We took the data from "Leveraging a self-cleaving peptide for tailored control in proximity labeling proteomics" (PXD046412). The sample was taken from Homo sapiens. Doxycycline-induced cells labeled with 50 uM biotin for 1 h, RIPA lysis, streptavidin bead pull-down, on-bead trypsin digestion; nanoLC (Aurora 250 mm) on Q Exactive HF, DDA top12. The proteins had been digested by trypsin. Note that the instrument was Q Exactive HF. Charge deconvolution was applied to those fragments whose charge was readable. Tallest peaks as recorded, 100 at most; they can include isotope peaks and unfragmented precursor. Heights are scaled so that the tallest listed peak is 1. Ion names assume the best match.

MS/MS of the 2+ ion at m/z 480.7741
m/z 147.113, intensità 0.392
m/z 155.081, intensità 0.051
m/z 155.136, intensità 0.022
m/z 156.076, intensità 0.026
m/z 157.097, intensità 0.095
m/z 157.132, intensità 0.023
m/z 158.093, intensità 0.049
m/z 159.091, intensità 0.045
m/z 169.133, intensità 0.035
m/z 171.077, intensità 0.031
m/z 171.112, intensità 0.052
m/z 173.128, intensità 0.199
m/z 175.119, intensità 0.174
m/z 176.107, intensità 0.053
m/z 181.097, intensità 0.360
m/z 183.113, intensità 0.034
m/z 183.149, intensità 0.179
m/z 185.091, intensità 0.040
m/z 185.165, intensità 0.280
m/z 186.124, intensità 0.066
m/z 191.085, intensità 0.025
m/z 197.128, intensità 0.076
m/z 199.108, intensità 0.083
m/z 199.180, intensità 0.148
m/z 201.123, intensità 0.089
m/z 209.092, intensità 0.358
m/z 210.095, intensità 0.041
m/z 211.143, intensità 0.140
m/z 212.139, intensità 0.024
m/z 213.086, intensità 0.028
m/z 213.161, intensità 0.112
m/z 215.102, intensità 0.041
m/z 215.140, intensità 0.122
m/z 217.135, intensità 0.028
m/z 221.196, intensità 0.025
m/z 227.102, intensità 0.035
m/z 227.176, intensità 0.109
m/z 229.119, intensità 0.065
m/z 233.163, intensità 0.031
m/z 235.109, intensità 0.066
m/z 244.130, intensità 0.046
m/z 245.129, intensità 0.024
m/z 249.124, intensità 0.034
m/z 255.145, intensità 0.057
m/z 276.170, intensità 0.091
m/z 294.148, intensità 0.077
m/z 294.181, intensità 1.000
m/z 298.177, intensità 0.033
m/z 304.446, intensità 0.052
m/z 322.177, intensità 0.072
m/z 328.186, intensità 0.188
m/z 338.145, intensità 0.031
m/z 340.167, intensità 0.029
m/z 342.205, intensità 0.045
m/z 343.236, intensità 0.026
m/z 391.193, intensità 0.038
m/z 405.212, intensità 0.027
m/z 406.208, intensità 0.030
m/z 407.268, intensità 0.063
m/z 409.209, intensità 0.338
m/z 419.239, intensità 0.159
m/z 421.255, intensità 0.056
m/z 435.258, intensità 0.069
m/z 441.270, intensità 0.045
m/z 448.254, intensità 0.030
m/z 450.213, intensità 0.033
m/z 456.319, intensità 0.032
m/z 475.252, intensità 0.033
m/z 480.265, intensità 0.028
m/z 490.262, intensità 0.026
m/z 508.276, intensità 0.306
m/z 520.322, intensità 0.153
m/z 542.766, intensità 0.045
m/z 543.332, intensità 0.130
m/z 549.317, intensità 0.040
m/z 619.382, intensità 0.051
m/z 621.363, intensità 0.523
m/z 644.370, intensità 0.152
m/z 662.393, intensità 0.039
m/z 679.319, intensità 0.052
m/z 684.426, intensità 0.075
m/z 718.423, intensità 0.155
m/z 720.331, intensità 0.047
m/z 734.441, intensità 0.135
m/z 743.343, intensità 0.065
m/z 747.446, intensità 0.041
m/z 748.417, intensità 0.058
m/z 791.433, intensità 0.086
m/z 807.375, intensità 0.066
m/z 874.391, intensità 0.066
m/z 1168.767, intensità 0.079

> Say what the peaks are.
ion	m/z
y1	147.113
a2	199.108
b2-H2O	209.092
b2-H2O M+1	210.095
b2	227.102
y2-H2O	276.170
y2	294.181
b3-H2O	322.177
int LVD	328.186
y3-H2O	391.193
y3	409.209
b4-H2O	435.258
int ILVD	441.270
int LVDF	475.252
y4-H2O	490.262
y4	508.276
y5	621.363
y6	734.441

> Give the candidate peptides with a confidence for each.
{"EPILVDFK": 0.99}

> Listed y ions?
y1, y2, y3, y4, y5 and y6.

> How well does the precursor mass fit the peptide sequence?
Since the calculated m/z is 480.7737, the error works out to +0.9 ppm.

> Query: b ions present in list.
b2.